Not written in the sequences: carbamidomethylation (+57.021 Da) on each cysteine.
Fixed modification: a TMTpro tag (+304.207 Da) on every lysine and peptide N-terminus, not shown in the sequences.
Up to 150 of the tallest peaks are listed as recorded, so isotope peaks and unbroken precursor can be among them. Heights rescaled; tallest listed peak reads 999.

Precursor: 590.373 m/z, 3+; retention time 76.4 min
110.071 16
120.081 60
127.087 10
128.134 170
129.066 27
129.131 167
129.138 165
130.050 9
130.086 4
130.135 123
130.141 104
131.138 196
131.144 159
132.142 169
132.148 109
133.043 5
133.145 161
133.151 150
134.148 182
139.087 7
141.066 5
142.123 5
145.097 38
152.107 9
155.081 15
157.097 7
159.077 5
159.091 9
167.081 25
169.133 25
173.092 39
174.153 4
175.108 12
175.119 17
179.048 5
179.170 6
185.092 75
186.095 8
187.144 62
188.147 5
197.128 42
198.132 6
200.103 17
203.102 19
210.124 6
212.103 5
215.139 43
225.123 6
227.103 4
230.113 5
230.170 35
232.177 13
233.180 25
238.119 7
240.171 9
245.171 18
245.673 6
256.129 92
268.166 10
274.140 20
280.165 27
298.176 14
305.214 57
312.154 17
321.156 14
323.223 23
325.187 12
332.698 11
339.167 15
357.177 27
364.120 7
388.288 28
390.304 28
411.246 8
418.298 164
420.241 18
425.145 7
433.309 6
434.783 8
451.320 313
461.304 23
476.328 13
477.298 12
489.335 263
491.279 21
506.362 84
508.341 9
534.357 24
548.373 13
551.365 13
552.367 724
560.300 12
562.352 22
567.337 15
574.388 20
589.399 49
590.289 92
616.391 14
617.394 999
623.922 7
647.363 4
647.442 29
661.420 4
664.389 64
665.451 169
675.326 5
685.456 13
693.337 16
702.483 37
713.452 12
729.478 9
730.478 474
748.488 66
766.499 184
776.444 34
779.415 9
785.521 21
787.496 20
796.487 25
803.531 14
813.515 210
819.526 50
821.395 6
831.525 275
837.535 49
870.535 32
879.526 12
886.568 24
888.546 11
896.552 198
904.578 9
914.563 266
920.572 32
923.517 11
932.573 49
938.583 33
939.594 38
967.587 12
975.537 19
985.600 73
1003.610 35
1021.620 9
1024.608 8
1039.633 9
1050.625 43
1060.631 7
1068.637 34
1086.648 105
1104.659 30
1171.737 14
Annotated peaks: 451.320 (y1 +K); 552.367 (y2 +T); 665.451 (y3 +L); 766.499 (y4 +T); 837.535 (y5 +A); 938.583 (y6 +T); 1039.633 (y7 +T); 418.298 (b1 +L); 489.335 (b2 +A); 617.394 (b3 +Q); 730.478 (b4 +L); 831.525 (b5 +T); 932.573 (b6 +T); 1003.610 (b7 +A); 1104.659 (b8 +T); 433.309 (y1-H2O); 534.357 (y2-H2O); 647.442 (y3-H2O); 748.488 (y4-H2O); 819.526 (y5-H2O); 920.572 (y6-H2O); 1021.620 (y7-H2O); 713.452 (b4-NH3); 813.515 (b5-H2O); 914.563 (b6-H2O); 985.600 (b7-H2O); 1086.648 (b8-H2O); 390.304 (a1); 702.483 (a4); 803.531 (a5); 904.578 (a6); 145.097 (internal TA-CO); 155.081 (internal TA-H2O); 173.092 (internal TA); 175.108 (internal TT-CO); 185.092 (internal TT-H2O); 187.144 (internal LT-CO); 197.128 (internal LT-H2O); 200.103 (internal AQ); 203.102 (internal TT); 215.139 (internal LT); 256.129 (internal TTA-H2O); 274.140 (internal TTA); 305.214 (tag ion); 128.134 (reporter); 129.131 (reporter); 129.138 (reporter); 130.135 (reporter); 130.141 (reporter); 131.138 (reporter); 131.144 (reporter); 132.142 (reporter); 132.148 (reporter); 133.145 (reporter); 133.151 (reporter); 134.148 (reporter); 186.095 (internal TT-H2O 13C); 188.147 (internal LT-CO 13C); 198.132 (internal LT-H2O 13C); 939.594 (y6 13C)
Putative peptide: LAQLTTATLTK, very high
Modified residues: only the fixed ones | Monoisotopic mass: 1768.0955 Da | Bond coverage: 10 of 10 | Neutral mass: 1768.097 Da

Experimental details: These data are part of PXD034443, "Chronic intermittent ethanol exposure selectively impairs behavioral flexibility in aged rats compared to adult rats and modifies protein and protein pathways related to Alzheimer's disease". The material is from Rattus norvegicus. Conditions of this sample: material: hippocampus; time: aged (70 weeks old at start); tmt mix: ethanol gavage and water gavage rats; fraction: 21. Digestion protease: trypsin. Spectra from Q Exactive HF.